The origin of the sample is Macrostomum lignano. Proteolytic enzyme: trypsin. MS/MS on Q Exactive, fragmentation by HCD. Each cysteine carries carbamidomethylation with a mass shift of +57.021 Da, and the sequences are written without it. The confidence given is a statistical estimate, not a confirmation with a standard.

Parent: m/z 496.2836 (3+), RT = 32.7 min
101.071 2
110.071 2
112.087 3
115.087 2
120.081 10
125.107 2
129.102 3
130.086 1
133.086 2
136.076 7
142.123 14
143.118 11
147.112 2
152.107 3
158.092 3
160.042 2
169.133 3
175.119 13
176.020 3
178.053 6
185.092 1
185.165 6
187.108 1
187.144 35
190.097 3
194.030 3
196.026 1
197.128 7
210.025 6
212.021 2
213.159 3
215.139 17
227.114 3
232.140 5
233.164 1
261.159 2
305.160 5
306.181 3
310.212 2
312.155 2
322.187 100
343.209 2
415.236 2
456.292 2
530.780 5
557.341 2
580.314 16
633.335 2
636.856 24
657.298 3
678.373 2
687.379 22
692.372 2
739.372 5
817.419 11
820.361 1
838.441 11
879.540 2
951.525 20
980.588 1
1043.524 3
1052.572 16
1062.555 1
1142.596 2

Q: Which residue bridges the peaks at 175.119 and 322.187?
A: A residue mass of 147.068, that of phenylalanine (F), matches the observed gap of 147.068.

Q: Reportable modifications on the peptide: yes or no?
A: No.

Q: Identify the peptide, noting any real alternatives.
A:
1. ITIVSRPSPVDFR [99%]

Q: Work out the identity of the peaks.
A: y2 (322.187), a2 (187.144), y11++ (636.856), y12++ (687.379), b2 (215.139), y10++ (580.314), y1 (175.119), y7 (817.419), immonium F (120.081), b2-H2O (197.128), int(IV-CO) (185.165), y9++ (530.780), y2-NH3 (305.160), y1-NH3 (158.092), y9-NH3 (1043.524), int(IV) (213.159), immonium R-NH3 (112.087), b3-H2O (310.212), int(IVSR) (456.292), int(VSR) (343.209), y5 (633.335), y12-H2O++ (678.373), y10-NH3 (1142.596), int(PVD) (312.155), int(PS) (185.092), int(VS) (187.108)